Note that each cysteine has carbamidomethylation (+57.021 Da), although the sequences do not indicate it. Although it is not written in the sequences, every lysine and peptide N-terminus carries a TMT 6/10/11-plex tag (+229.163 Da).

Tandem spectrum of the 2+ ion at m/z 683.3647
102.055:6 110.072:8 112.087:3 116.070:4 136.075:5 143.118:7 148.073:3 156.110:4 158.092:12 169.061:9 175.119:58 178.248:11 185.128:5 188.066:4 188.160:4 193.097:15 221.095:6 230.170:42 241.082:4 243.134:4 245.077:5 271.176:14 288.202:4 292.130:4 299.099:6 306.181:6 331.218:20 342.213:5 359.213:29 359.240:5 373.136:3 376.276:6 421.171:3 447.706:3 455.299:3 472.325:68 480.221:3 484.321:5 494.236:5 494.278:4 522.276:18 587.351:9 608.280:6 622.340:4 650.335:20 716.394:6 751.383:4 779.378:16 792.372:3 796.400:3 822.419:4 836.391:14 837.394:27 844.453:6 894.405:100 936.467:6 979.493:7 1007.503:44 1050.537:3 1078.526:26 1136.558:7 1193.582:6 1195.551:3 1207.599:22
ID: EYQEDLALR
Probability: 0.99
Modifications: only the fixed ones | Calculated mass: 1364.7139 Da | Explained intensity: 66% | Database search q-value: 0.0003 | Source protein: RanBP-type and C3HC4-type zinc finger-containing protein 1 (RBCK1, Q9BYM8) | Taxon: Homo sapiens | Observed mass: 1364.715 Da | Stretches of unproven order: none
Ion assignments:
  102.06 imm E
  112.09 imm R-NH3
  136.08 imm Y
  158.09 y1-NH3
  175.12 y1
  185.13 int(LA)
  230.17 whole tag
  245.08 int(ED)
  271.18 y2-NH3
  288.20 y2
  292.13 int(YQ)
  331.22 a1
  342.21 y3-NH3
  359.21 b1
  359.24 y3
  373.14 int(QED)
  421.17 int(YQE)
  455.30 y4-NH3
  472.33 y4
  494.28 a2
  522.28 b2
  587.35 y5
  622.34 a3
  650.34 b3
  716.39 y6
  751.38 a4
  779.38 b4
  844.45 y7
  894.41 b5
  1050.54 a7
  1078.53 b7

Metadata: Origin (species): Homo sapiens. The study measures time-resolved protein secretion of the hepatocyte cell lines HepG2 and HepaRG after acute-phase stimulation with IL1b or IL6, using short serum-free collection windows over several days. It also tests ADAM and matrix metalloprotease inhibitors, such as TAPI-0, for their effect on cell surface shedding. Samples were multiplexed with TMT labels. Protein digestion was performed with trypsin. Measurements were performed with Q Exactive as the instrument.